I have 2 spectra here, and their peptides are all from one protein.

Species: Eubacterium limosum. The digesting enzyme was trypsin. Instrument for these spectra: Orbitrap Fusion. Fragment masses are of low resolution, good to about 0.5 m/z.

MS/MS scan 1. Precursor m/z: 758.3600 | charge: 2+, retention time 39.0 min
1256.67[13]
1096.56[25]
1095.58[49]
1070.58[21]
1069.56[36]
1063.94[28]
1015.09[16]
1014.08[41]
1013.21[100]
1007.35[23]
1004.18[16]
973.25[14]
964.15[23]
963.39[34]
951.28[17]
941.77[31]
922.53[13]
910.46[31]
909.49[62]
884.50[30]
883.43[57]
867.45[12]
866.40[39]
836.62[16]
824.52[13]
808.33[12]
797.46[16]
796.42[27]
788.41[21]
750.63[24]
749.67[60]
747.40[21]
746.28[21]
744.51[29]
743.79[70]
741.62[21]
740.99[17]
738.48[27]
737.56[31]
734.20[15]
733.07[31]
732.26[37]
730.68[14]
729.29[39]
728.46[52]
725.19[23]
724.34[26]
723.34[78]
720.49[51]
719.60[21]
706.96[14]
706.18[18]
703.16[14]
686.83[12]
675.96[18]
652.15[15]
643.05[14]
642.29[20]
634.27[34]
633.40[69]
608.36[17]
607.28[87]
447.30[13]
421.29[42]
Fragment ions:
  421.29 y3
  607.28 y4
  720.49 y5
  883.43 y6
  1069.56 y7
  447.30 b4
  633.40 b5
  796.42 b6
  909.49 b7
  1095.58 b8
  749.67 prec-H2O^2
  608.36 y4 13C
  634.27 b5 13C
  797.46 b6 13C
  884.50 y6 13C
  910.46 b7 13C
  1070.58 y7 13C
  1096.56 b8 13C
Potential peptides:
#1 ADFLWYLWC[+57.0215]NK	very strong, 99%

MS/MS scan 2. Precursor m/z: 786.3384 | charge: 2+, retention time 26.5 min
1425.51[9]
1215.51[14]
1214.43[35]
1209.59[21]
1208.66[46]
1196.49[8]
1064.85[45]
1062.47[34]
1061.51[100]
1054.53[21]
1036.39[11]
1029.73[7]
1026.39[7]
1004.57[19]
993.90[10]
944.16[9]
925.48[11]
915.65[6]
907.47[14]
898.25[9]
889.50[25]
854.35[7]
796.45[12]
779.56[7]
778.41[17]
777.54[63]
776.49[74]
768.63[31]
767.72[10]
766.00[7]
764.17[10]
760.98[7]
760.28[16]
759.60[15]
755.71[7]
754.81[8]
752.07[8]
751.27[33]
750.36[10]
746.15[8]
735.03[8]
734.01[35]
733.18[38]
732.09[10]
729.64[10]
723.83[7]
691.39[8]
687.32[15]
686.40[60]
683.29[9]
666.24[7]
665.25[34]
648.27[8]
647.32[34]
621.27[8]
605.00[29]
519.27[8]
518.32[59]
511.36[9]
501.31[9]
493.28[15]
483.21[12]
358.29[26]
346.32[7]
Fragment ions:
  358.29 y3
  518.32 y4
  647.32 y5
  776.49 y6
  889.50 y7
  1004.57 y8
  1061.51 y9
  1208.66 y10
  605.00 y10^2
  686.40 y11^2
  511.36 b4
  683.29 b6
  796.45 b7
  925.48 b8
  1054.53 b9
  1214.43 b10
  1425.51 b12
  501.31 y4-NH3
  346.32 b3-H2O
  493.28 b4-H2O
  665.25 b6-H2O
  907.47 b8-H2O
  1196.49 b10-H2O
  483.21 a4
  519.27 y4 13C
  648.27 y5 13C
  666.24 b6-H2O 13C
  1062.47 y9 13C
  1209.59 y10 13C
  1215.51 b10 13C
Potential peptides:
#1 EAYFGDIEEC[+57.0215]PNK	very strong, 99%

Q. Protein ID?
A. Fructose-1,6-bisphosphatase class 3 (fbp, A0AAC9W1U4).

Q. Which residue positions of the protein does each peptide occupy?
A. EAYFGDIEECPNK (460-472), ADFLWYLWCNK (473-483).

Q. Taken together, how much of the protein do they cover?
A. Coverage: 24 of 662 residues, 4%.